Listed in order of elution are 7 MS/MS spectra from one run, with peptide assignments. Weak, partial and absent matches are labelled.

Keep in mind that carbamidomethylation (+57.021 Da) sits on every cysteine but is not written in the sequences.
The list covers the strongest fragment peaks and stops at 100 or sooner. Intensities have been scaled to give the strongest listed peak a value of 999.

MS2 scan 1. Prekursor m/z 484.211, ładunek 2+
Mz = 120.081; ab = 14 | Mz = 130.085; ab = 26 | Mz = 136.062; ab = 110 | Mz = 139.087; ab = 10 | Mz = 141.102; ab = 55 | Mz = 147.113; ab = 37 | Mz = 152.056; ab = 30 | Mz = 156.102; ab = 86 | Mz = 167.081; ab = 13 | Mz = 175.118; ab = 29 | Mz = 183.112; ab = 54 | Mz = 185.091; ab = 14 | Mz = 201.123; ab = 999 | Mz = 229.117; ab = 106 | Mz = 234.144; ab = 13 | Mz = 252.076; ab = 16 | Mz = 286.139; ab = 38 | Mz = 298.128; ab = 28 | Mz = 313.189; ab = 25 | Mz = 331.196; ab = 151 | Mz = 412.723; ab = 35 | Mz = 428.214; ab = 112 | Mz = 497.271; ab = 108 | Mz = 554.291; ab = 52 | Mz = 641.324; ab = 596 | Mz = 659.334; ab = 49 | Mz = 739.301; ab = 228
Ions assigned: 147.11 (y1); 234.14 (y2); 331.20 (y3); 298.13 (y5^2); 739.30 (y7); 229.12 (b2); 130.09 (y1-17); 313.19 (y3-18); 497.27 (y5-98); 554.29 (y6-98); 641.32 (y7-98); 201.12 (a2); 167.08 (int PS-18); 185.09 (int PS)
What it could be:
1. DISGPS[Phospho]PSK - 0.98

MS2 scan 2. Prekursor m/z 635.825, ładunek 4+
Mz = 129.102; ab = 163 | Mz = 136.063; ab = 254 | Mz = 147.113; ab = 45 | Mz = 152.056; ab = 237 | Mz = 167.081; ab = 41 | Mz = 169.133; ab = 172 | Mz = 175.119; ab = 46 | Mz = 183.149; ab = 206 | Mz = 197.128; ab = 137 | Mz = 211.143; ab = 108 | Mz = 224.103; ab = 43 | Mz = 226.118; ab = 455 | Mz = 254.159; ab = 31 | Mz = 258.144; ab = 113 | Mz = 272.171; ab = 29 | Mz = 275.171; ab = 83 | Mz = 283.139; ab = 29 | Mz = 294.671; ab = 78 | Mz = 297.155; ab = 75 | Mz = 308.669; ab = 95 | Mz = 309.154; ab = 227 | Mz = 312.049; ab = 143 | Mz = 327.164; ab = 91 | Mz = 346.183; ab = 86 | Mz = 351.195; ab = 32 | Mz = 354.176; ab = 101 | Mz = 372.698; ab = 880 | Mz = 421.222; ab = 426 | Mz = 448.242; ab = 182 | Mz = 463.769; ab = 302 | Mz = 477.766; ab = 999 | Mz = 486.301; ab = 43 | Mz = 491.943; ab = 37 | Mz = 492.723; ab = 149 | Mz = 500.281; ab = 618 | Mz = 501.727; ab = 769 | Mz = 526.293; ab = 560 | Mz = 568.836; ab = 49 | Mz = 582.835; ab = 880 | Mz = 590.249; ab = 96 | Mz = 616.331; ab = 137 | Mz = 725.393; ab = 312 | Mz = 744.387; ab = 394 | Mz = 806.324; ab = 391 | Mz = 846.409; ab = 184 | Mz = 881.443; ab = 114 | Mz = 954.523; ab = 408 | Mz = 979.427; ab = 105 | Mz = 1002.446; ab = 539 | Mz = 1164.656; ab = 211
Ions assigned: 147.11 (y1); 275.17 (y2); 500.28 (y4); 725.39 (y6); 979.43 (y8); 254.16 (b2); 448.24 (b4); 616.33 (b6); 308.67 (b6^2); 744.39 (b7); 372.70 (b7^2); 421.22 (b8^2); 954.52 (b9); 477.77 (b9^2); 526.29 (b10^2); 351.20 (b10^3); 1164.66 (b11); 582.84 (b11^2); 129.10 (y1-18); 258.14 (y2-17); 881.44 (y8-98); 183.15 (int PL-28); 211.14 (int PL); 226.12 (int QP); 297.16 (int PAQ); 309.15 (int PQT-18); 327.16 (int PQT); 354.18 (int QPQ)
What it could be:
1. RPGHPAQPLPLPQTASS[Phospho]PQPQQK - 0.70
2. RPGHPAQPLPLPQTAS[Phospho]SPQPQQK - 0.30
Localization is not certain.

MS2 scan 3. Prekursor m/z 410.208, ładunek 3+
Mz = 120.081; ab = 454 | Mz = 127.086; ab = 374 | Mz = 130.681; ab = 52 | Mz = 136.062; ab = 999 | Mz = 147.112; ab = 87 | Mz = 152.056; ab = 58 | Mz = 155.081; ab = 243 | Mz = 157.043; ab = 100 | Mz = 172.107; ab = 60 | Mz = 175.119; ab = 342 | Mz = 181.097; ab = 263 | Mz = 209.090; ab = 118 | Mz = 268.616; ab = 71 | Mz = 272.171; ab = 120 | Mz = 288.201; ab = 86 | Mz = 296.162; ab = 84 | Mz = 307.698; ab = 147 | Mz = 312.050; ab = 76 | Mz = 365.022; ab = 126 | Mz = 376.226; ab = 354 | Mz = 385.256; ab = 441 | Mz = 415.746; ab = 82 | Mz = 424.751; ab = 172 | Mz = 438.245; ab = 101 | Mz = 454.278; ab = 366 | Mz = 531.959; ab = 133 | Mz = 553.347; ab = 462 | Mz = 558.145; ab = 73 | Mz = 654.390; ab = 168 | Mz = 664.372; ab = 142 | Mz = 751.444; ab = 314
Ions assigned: 175.12 (y1); 288.20 (y2); 385.26 (y3); 155.08 (b2); 454.28 (y4-98); 553.35 (y5-98); 654.39 (y6-98); 751.44 (y7-98); 376.23 (y7-98^2); 424.75 (y8-98^2); 127.09 (a2); 296.16 (int PPT)
What it could be:
1. GPQPPTVS[Phospho]PIR - 0.99

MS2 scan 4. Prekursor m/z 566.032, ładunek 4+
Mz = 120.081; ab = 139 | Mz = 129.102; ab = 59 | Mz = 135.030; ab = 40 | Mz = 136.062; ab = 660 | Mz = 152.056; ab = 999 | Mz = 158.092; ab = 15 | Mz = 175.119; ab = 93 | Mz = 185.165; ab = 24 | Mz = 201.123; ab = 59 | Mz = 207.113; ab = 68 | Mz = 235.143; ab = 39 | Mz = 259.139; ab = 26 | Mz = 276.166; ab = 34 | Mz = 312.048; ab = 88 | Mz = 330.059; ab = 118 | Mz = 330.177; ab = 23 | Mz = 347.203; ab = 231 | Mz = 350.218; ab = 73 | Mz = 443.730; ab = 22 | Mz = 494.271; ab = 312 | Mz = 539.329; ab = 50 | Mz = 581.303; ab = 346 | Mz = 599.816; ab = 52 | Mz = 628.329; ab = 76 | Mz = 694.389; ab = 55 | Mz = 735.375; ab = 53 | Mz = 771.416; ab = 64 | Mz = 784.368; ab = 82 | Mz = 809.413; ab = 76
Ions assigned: 175.12 (y1); 276.17 (y2); 347.20 (y3); 581.30 (y5); 694.39 (y6); 809.41 (y7); 350.22 (b3); 494.27 (b5); 784.37 (b16^2); 158.09 (y1-17); 259.14 (y2-17); 330.18 (y3-17); 599.82 (b13-98^2); 628.33 (b14-98^2); 735.38 (b16-98^2); 185.17 (a2); 201.12 (int LS); 120.08 (immonium F)
What it could be:
1. LVHSGPGKGS[Phospho]PQAGVDLSFATR - 0.80
2. LVHS[Phospho]GPGKGSPQAGVDLSFATR - 0.10
Localization is not certain.

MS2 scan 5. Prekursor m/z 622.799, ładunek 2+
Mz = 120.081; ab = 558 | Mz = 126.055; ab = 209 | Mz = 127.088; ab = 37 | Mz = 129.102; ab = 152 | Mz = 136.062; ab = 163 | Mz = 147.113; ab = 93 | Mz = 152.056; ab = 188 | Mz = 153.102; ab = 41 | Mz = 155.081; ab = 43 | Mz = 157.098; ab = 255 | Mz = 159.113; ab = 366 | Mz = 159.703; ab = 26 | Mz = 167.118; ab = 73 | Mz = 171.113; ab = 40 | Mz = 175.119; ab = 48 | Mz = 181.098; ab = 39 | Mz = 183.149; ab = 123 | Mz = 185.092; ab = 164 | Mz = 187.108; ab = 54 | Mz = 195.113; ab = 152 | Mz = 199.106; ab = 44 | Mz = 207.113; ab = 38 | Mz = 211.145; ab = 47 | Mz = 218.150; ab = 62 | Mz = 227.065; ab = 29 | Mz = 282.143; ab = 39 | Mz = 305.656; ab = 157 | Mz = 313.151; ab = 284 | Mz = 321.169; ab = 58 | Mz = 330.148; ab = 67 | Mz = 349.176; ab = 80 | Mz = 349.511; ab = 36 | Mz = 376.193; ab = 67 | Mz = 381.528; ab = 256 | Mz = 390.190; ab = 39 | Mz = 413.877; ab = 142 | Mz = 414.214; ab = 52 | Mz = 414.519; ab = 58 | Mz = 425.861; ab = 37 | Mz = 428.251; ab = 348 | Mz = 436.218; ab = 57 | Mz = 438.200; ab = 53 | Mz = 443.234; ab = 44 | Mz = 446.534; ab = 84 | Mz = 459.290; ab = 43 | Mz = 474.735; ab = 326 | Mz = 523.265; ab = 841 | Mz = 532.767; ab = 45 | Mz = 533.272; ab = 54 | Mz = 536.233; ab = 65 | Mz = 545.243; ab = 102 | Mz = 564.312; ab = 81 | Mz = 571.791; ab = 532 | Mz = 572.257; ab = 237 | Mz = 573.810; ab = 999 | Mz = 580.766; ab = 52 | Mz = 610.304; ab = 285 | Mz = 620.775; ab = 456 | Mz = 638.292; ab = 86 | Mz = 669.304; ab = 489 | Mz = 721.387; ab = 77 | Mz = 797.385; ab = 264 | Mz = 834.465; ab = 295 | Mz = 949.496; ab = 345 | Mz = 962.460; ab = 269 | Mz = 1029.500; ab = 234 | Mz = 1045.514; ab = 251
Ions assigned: 147.11 (y1); 218.15 (y2); 459.29 (y4); 721.39 (y6); 834.47 (y7); 949.50 (y8); 129.10 (y1-18); 313.15 (b3-98); 573.81 (precursor-98^2); 120.08 (immonium F)
What it could be:
1. S[Phospho]KDIFDQLAK - 0.99

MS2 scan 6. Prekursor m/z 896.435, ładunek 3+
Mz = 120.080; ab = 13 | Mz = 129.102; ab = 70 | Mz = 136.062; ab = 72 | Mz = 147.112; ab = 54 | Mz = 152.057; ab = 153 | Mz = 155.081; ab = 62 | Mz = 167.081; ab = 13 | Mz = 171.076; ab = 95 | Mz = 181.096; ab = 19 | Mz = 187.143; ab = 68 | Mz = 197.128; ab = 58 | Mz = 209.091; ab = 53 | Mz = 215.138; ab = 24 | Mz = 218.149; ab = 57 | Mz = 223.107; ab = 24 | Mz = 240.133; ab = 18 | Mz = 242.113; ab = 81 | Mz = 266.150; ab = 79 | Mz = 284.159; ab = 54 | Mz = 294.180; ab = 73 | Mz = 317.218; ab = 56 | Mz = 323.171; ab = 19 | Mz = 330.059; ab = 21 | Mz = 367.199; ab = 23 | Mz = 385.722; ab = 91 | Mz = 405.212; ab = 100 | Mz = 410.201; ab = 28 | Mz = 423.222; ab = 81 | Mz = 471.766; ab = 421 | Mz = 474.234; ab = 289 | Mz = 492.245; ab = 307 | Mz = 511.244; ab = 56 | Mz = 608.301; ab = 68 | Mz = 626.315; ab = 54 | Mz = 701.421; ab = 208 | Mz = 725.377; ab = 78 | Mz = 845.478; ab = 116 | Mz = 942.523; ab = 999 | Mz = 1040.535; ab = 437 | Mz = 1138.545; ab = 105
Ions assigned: 147.11 (y1); 218.15 (y2); 317.22 (y3); 701.42 (y7); 845.48 (y9); 942.52 (y10); 471.77 (y10^2); 209.09 (b2); 423.22 (b4); 129.10 (y1-18); 385.72 (y8-18^2); 1040.54 (y22-98^2); 405.21 (b4-18); 492.25 (b5-18); 181.10 (a2); 294.18 (a3); 155.08 (int PG); 187.14 (int LT-28); 197.13 (int VP); 215.14 (int LT); 242.11 (int SPG); 266.15 (int SVP-18); 284.16 (int SVP)
What it could be:
1. [Gln->pyro-Glu]-QPLTSPGSVS[Phospho]PSRDSSVPGSPSSIVAK - 0.35
2. [Gln->pyro-Glu]-QPLTSPGSVSPSRDS[Phospho]SVPGSPSSIVAK - 0.20
3. [Gln->pyro-Glu]-QPLTSPGSVSPS[Phospho]RDSSVPGSPSSIVAK - 0.10
4. [Gln->pyro-Glu]-QPLTSPGSVSPSRDSS[Phospho]VPGSPSSIVAK - 0.10
Localization is not certain.

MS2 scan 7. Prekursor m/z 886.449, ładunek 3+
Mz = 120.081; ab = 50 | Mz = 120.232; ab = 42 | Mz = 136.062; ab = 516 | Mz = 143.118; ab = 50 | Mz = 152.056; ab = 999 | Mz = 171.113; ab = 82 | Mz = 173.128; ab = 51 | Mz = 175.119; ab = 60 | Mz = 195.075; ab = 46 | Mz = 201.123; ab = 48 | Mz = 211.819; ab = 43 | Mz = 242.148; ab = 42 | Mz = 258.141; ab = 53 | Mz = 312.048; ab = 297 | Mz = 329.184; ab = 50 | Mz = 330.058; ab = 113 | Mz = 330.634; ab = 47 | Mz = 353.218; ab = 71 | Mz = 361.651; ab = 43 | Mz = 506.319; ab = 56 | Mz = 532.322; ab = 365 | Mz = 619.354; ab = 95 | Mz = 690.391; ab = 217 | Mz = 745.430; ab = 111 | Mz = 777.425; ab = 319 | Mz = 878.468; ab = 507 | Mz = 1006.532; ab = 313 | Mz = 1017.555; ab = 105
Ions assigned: 175.12 (y1); 532.32 (y4); 619.35 (y5); 690.39 (y6); 777.43 (y7); 878.47 (y8); 1006.53 (y9); 171.11 (b2); 258.14 (b3); 353.22 (b4-18); 143.12 (a2); 173.13 (int SL-28); 201.12 (int SL); 242.15 (int LQ); 120.08 (immonium F)
What it could be:
1. AVSLQQLTYGNVS[Phospho]PIQTSASPLFR - 0.75
2. AVSLQQLTY[Phospho]GNVSPIQTSASPLFR - 0.05
Localization is not certain.

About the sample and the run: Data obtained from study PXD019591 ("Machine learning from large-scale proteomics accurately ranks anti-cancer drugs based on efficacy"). Taxon: Homo sapiens. Conditions of this sample: material: cancer cell line. The protease here was trypsin. The peptides were measured on Q Exactive Plus.